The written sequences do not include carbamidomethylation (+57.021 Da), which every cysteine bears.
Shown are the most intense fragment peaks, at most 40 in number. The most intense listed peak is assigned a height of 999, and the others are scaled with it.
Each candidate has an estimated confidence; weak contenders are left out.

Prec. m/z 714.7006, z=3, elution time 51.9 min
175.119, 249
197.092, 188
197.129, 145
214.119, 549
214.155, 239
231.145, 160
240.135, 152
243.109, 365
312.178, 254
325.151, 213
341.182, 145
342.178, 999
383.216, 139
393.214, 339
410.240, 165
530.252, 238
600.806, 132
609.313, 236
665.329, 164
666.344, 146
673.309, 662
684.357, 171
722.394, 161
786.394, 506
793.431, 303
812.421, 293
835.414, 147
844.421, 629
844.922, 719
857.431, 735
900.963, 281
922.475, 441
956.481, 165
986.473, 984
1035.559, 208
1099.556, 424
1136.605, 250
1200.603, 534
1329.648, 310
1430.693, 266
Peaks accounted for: y_1 (175.12), y_2 (312.18), y_3 (383.22), y_4 (530.25), y_5 (673.31), y_6 (786.39), y_7 (857.43), y_8 (986.47), y_9 (1099.56), y_10 (1200.60), y_10++ (600.81), y_11 (1329.65), y_11++ (665.33), y_12 (1430.69), y_15++ (844.42), y_16++ (900.96), b_2 (214.12), b_3 (342.18), y_5-CH4SO (609.31), y_6-CH4SO (722.39), y_7-CH4SO (793.43), y_8-CH4SO (922.48), y_9-CH4SO (1035.56), y_10-CH4SO (1136.61), y_15-CH4SO++ (812.42), y_15-H2O++ (835.41), y_17-NH3++ (956.48), b_2-NH3 (197.09), b_3-NH3 (325.15), NQ internal (243.11), y_15++ iso1 (844.92)
Likeliest peptide: VNQIGSLTETLEAIE(me)M(ox)AHR - 90%
Formula: C90H152N26O32S
Calculated monoisotopic mass: 2141.0787 Da
Share of listed intensity explained: 88%
Cleavages seen: 15 of 18
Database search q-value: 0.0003
Protein: Enolase (eno, A0A2A6EF08)
Position in protein: 350-368
Neutral mass: 2141.080 Da

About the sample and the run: Material from Prevotella intermedia ATCC 25611 = DSM 20706 was analysed. Sample conditions: strain: ATCC 25611. Proteins were digested with trypsin. The instrument in this experiment was Orbitrap Fusion Lumos; ions were fragmented by HCD.